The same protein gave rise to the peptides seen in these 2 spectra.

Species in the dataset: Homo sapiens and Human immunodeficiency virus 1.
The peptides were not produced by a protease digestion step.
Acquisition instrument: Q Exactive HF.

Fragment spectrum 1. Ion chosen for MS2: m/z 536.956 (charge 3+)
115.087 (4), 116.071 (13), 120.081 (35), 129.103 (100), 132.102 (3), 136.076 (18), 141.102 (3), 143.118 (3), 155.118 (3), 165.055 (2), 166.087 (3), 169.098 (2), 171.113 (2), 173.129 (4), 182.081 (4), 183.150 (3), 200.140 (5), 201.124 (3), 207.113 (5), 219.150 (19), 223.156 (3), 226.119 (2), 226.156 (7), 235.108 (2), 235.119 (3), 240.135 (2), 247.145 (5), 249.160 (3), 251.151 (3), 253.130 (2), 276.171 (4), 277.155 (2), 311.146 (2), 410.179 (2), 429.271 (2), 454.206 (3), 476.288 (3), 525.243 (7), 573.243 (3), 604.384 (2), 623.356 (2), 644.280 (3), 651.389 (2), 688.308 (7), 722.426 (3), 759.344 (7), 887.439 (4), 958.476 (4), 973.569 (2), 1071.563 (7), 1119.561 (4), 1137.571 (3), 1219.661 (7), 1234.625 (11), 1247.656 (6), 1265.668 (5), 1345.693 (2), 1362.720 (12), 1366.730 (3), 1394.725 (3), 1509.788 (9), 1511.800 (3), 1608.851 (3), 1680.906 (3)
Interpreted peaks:
y1 116.071
y2 253.130
y4 454.206
y5 525.243
y6 688.308
y7 759.344
y8 887.439
y9 958.476
y10 1071.563
y11 1234.625
y12 1362.720
y13 1509.788
b2 247.145
b5 651.389
b6 722.426
y2-H2O 235.119
y12-NH3 1345.693
a2 219.150
precursor 1608.851
int AK 200.140
int AY-CO 207.113
int AY 235.108
int YL-CO 249.160
int FK 276.171
int YL 277.155
int ASNH 410.179
int KYLA 476.288
F immonium 120.081
Y immonium 136.076
Peptide matches:
- VFKYLAKAYASNHP: secure

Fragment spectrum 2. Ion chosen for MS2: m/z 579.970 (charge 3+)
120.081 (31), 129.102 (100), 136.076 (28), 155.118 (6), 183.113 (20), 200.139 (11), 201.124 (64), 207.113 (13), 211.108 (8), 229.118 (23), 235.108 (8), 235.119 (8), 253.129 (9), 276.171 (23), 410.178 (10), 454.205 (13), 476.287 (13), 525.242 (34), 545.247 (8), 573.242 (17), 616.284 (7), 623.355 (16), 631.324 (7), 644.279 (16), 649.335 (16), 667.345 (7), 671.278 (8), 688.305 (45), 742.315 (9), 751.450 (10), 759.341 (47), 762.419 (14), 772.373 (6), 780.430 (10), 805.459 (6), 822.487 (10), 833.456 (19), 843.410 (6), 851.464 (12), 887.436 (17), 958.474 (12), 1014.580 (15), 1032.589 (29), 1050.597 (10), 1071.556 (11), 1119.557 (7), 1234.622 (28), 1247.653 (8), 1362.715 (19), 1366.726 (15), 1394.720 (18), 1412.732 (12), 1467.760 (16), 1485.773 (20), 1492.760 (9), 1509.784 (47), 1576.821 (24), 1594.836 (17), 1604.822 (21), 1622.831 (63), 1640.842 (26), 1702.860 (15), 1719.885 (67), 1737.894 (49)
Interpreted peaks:
y2 253.129
y4 454.205
y5 525.242
y6 688.305
y7 759.341
y8 887.436
y9 958.474
y10 1071.556
y11 1234.622
y12 1362.715
y13 1509.784
b2 229.118
b5 667.345
b6 780.430
b7 851.464
b9 1050.597
b13 1485.773
b14 1622.831
y2-H2O 235.119
y6-NH3 671.278
y7-NH3 742.315
y13-NH3 1492.760
b2-H2O 211.108
b5-H2O 649.335
b6-H2O 762.419
b7-H2O 833.456
b9-H2O 1032.589
b13-H2O 1467.760
b14-H2O 1604.822
a2 201.124
a14 1594.836
precursor 1737.894
int AK 200.139
int AY-CO 207.113
int AY 235.108
int FK 276.171
int ASNH 410.178
int KYLA 476.287
F immonium 120.081
Y immonium 136.076
Peptide matches:
- EVFKYLAKAYASNHP: secure

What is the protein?
Carboxypeptidase D (CPD, O75976, Homo sapiens).

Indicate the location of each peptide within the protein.
EVFKYLAKAYASNHP (286-300), VFKYLAKAYASNHP (287-300).

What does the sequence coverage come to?
In residues: 15 of 1380, or 1%.